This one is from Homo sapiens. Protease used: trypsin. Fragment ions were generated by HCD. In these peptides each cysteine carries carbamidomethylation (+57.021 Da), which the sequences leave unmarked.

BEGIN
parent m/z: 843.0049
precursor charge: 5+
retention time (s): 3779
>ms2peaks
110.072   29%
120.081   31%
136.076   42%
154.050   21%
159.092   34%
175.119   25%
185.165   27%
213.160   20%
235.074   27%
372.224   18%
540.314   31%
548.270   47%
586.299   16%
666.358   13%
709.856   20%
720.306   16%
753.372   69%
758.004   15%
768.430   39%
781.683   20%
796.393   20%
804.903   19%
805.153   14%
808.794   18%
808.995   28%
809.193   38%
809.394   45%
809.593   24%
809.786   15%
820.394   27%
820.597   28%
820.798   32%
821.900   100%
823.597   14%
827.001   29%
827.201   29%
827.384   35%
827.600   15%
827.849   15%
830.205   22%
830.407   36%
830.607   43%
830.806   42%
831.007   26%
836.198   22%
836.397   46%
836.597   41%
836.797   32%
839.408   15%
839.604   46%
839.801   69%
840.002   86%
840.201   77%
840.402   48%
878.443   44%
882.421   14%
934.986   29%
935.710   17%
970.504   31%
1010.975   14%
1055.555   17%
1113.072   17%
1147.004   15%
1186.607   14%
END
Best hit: NGPGM(+15.99)HTVGESRYNHWFDGLALLHSFTIRDGEVYYR
Probability correct: 0.90
Mods: oxidation on M5
Molecular formula: C189H272N54O55S
Theoretical neutral mass: 4209.9868 Da
Cleavages seen: 12 of 35
Protein match: Beta,beta-carotene 15,15'-dioxygenase (BCO1, Q9HAY6)
Residues: 35-70
Precursor neutral mass: 4209.988 Da
Annotation: 175.119 = y1, 709.856 = y11^2, 753.372 = y12^2, 821.900 = y13^2, 548.270 = y13^3, 878.443 = y14^2, 934.986 = y15^2, 970.504 = y16^2, 1055.555 = y18^2, 1113.072 = y19^2, 1186.607 = y20^2, 808.794 = y34^5, 720.306 = b19^3, 758.004 = b20^3, 781.683 = b21^3, 830.205 = precursor-CH4SO^5, 839.408 = precursor-H2O^5, 839.604 = precursor-NH3^5, 110.072 = immonium H, 120.081 = immonium F, 136.076 = immonium Y, 159.092 = immonium W, 808.995 = y34^5 M+1, 809.193 = y34^5 M+2, 809.394 = y34^5 M+3, 830.407 = precursor-CH4SO^5 M+1, 830.607 = precursor-CH4SO^5 M+2, 830.806 = precursor-CH4SO^5 M+3, 839.801 = precursor-NH3^5 M+1, 840.002 = precursor-NH3^5 M+2, 840.201 = precursor-NH3^5 M+3